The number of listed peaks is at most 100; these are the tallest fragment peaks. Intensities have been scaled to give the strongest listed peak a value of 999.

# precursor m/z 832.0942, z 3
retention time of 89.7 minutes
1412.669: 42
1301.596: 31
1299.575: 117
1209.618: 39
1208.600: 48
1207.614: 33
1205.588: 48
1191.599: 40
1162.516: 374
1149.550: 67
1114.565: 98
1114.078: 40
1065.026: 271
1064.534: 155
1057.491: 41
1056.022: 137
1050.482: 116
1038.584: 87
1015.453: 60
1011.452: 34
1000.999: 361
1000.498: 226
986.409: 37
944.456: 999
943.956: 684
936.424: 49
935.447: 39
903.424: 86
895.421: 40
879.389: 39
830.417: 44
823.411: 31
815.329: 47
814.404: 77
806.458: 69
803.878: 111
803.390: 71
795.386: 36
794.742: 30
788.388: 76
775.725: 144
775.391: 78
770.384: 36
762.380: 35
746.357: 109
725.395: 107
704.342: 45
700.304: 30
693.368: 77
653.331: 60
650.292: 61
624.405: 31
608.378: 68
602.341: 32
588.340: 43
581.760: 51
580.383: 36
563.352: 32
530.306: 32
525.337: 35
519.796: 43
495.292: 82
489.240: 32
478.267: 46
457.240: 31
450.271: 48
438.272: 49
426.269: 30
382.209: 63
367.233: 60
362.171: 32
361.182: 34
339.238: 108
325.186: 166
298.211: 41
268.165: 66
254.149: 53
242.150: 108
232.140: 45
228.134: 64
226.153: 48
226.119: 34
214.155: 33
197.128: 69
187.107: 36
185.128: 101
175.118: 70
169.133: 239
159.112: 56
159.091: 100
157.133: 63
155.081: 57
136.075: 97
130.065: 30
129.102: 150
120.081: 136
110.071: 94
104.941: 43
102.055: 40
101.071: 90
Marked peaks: y16(2+) M+1 at 944.456; y16(2+) at 943.956; y10 at 1162.516; y17(2+) M+1 at 1000.999; y18(2+) M+1 at 1065.026; y17(2+) at 1000.498; int PVQ at 325.186; y18(2+) at 1064.534; y20(3+) M+1 at 775.725; y18-17(2+) at 1056.022; y11 at 1299.575; a4 at 339.238; int PYTLLH at 725.395; immonium Y at 136.075; immonium H at 110.071; immonium Q at 101.071; b5 at 495.292; y20(3+) at 775.391; y1 at 175.118; b6 at 608.378; b3 at 268.165; int GPVQ at 382.209; y11(2+) at 650.292; b4 at 367.233; int GPV at 254.149; y10(2+) at 581.760; int PVQL at 438.272; b5-17 at 478.267; int PYTLL at 588.340; y12 at 1412.669; immonium E at 102.055; y15(2+) at 895.421; y16-17(2+) at 935.447; a6 at 580.383; int PYT at 362.171
Match: LGPVQLPYTLLHPNSEEGLTC[+57.0215]R
Match confidence: 90%
Alternatives: -
Intensity explained: 57%; Backbone bonds with an ion: 10 of 21; Order not shown by the fragments: L1-G2, Y8-L10, P13-C21

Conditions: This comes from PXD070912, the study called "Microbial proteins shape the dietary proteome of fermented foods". For digestion, trypsin was used. MS/MS on Orbitrap Exploris 480, fragmentation by HCD.